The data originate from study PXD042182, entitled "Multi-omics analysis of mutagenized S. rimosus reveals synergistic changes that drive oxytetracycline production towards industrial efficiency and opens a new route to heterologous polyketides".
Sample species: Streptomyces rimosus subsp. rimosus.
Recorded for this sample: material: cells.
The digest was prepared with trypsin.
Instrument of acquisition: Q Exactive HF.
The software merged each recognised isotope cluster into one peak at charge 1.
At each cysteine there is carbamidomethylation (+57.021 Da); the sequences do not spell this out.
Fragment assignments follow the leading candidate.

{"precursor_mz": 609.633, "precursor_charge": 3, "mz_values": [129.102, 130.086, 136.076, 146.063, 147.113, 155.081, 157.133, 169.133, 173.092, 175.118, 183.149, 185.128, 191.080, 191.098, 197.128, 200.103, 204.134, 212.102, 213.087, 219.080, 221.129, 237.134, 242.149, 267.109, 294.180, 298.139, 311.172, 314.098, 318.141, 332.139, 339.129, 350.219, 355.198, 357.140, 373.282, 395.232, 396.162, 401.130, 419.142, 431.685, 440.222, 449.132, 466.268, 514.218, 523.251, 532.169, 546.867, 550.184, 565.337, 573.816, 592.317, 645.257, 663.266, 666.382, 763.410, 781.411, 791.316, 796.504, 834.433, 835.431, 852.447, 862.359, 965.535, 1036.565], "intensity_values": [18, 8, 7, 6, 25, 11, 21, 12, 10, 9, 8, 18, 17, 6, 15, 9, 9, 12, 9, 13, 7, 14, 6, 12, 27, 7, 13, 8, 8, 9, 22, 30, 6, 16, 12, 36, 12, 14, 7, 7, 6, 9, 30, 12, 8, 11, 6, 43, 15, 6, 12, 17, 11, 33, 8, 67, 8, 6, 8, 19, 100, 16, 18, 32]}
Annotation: y1-H2O = 129.102 | y1-NH3 = 130.086 | y1 = 147.113 | int(AT-H2O) = 155.081 | int(AL-CO) = 157.133 | int(AT) = 173.092 | int(AL) = 185.128 | int(QA) = 200.103 | b2 = 219.080 | int(IQ) = 242.149 | y2 = 294.180 | y3 = 395.232 | int(SDDT) = 419.142 | b4 = 449.132 | y4 = 466.268 | b5-H2O = 532.169 | b5 = 550.184 | y5 = 565.337 | y11-H2O^2 = 573.816 | b6-H2O = 645.257 | b6 = 663.266 | y6 = 666.382 | y7-H2O = 763.410 | y7 = 781.411 | b7 = 791.316 | y8-H2O = 834.433 | y8-NH3 = 835.431 | y8 = 852.447 | b8 = 862.359 | y9 = 965.535 | y10 = 1036.565
ID: MSDDTIQALADTVATFK (near certain, 99%)
Mods: none; Calculated mass: 1825.8768 Da; Bonds covered: 14 of 16; Protein's organism: Streptomyces rimosus; Residues the ladder does not order: M1-S2